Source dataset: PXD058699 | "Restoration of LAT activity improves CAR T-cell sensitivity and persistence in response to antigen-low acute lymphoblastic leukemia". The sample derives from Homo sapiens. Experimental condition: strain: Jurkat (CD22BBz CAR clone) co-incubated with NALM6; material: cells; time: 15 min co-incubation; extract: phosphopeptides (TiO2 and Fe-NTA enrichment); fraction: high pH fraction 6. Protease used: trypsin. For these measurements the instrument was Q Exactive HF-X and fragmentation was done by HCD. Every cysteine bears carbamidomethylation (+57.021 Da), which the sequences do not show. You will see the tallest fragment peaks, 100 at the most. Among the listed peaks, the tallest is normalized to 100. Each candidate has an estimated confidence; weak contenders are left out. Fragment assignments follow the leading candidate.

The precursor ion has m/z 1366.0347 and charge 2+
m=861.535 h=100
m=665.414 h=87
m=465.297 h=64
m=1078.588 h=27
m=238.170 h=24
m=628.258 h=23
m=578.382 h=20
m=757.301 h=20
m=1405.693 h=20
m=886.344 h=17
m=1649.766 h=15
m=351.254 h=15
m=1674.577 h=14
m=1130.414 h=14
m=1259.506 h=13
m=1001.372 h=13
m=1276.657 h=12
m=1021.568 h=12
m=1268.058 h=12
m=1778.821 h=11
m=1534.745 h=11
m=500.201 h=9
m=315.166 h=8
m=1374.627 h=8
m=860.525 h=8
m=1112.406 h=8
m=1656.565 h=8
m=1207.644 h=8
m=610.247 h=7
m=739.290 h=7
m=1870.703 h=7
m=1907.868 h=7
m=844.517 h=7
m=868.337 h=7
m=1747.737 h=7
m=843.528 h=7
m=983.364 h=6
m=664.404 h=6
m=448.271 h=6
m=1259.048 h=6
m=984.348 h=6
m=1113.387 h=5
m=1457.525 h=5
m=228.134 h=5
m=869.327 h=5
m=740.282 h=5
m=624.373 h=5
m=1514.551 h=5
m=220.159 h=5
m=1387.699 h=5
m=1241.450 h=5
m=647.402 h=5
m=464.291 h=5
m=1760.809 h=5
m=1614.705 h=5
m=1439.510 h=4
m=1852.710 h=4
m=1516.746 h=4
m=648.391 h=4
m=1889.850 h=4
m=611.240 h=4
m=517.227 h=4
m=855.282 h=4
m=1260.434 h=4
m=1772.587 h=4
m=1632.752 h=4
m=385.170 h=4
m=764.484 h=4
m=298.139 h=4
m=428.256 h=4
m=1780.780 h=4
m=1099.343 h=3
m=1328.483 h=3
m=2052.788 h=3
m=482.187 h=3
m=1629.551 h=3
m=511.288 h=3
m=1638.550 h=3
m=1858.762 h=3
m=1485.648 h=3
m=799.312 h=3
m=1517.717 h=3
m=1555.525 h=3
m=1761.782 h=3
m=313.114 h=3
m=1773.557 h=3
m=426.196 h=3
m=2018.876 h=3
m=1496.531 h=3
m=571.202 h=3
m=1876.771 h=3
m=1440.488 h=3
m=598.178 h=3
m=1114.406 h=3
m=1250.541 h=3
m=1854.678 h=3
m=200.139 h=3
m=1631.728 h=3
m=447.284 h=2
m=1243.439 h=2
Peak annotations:
ion	m/z
IN-CO internal	200.139
y2-H2O	220.159
IN internal	228.134
y2	238.170
b3-H2O	298.139
SIN internal	315.166
y3	351.254
b4-H3PO4	385.170
y4-H2O	447.284
y4-NH3	448.271
y4	465.297
b5-H3PO4	500.201
PVSIN internal	511.288
y5	578.382
b5	598.178
PVSINL internal	624.373
b6-H3PO4	628.258
y6-H2O	647.402
y6-NH3	648.391
y6	665.414
b7-H3PO4	757.301
y7	764.484
y8-H2O	843.528
b7	855.282
y8	861.535
b8-H3PO4	886.344
b9-H3PO4	1001.372
y9	1021.568
y10	1078.588
b9	1099.343
b10-H3PO4	1130.414
y12-H3PO4	1276.657
y12	1374.627
y13-H3PO4	1405.693
y13-H2O	1485.648
y14-H3PO4	1534.745
y14-H2O	1614.705
y15-H3PO4	1649.766
y15	1747.737
y16-H3PO4	1778.821
y16-H2O	1858.762
y16	1876.771
Proposed peptide: SDIS[Phospho]DQEEDEES[Phospho]EGCPVSINLSK[Label:2H(4)] (0.85) / S[Phospho]DISDQEEDEES[Phospho]EGCPVSINLSK[Label:2H(4)] (0.15)
The fragments leave the site open.
Precursor mass error: +3.9 ppm
Matched intensity: 68%
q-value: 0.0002
Source protein: Pericentriolar material 1 protein (PCM1, Q15154)
Protein positions: 1765-1787
Species: Homo sapiens
Order not shown by the fragments: S1-D5, Q6-E7, S12-E13, S22-K23